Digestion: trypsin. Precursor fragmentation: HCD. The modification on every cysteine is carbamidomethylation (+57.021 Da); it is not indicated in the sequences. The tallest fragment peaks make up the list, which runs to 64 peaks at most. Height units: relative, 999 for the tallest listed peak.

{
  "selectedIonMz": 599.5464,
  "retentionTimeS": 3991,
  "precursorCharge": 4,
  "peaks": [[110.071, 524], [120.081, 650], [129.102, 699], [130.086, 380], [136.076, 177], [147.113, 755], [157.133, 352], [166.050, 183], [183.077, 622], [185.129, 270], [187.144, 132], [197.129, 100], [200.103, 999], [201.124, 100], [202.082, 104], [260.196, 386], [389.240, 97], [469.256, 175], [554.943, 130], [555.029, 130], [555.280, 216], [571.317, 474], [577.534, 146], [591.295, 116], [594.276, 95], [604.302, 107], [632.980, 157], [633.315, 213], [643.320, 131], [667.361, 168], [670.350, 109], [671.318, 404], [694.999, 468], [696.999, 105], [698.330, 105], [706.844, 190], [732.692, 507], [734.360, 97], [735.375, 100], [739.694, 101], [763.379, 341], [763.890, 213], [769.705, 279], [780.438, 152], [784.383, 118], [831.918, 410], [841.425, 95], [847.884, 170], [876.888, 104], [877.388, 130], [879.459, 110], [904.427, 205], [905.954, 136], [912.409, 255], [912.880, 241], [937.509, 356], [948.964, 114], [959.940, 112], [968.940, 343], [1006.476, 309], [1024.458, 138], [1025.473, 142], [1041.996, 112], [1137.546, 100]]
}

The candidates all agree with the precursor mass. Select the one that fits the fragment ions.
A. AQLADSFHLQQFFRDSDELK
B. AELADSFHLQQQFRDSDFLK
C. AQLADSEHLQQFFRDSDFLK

Answer: A (AQLADSFHLQQFFRDSDELK).

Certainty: very strong
Interpreted peaks:
110.071: H immonium
120.081: F immonium
129.102: y1-H2O
130.086: y1-NH3
147.113: y1
157.133: int LA-CO
183.077: b2-NH3
185.129: int LA
200.103: b2
260.196: y2
389.240: y3
554.943: y13(3+)
555.280: y13(3+) iso1
591.295: y5
632.980: y15(3+)
633.315: y15(3+) iso1
671.318: y16(3+)
694.999: y17(3+)
698.330: y11-NH3(2+)
706.844: y11(2+)
732.692: y18(3+)
763.379: y12(2+)
831.918: y13(2+)
948.964: y15(2+)
1006.476: y16(2+)
1041.996: y17(2+)